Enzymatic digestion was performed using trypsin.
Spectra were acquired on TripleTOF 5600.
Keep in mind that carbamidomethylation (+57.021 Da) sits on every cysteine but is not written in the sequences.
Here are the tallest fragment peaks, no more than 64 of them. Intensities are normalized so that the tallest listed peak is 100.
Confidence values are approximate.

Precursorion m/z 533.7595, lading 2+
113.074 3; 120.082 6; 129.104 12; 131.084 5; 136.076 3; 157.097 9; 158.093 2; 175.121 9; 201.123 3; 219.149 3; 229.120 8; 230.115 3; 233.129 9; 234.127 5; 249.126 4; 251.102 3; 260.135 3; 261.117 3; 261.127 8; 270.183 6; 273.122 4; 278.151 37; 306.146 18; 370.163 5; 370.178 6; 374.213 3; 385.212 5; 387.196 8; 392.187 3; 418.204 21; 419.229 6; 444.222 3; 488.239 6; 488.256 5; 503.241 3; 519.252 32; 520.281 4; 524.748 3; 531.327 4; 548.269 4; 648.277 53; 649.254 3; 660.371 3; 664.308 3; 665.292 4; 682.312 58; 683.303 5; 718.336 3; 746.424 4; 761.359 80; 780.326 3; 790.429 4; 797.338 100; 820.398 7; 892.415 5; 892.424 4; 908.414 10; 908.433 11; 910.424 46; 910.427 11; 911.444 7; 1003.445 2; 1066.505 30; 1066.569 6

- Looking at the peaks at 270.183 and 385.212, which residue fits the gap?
  Between the peaks lies a gap of 115.029, matching aspartate (D), for which the residue mass is 115.027.

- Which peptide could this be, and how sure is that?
  GVIDYTGADR 99%

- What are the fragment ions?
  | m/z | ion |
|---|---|
| 797.338 | y7 |
| 682.312 | y6 |
| 519.252 | y5 |
| 418.204 | y4 |
| 129.104 | a2 |
| 910.427 | y8 |
| 157.097 | b2 |
| 175.121 | y1 |
| 270.183 | b3 |
| 892.415 | b9 |
| 385.212 | b4 |
| 548.269 | b5 |
| 273.122 | y2-NH3 |
| 665.292 | y6-NH3 |
| 136.076 | Y immonium |
| 524.748 | prec-H2O++ |
| 664.308 | y6-H2O |
| 260.135 | y5++ |
| 780.326 | y7-NH3 |
| 230.115 | internal TGA |
| 158.093 | y1-NH3 |

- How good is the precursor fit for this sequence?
  m/z (calc) = 533.7618; error = -4.3 ppm.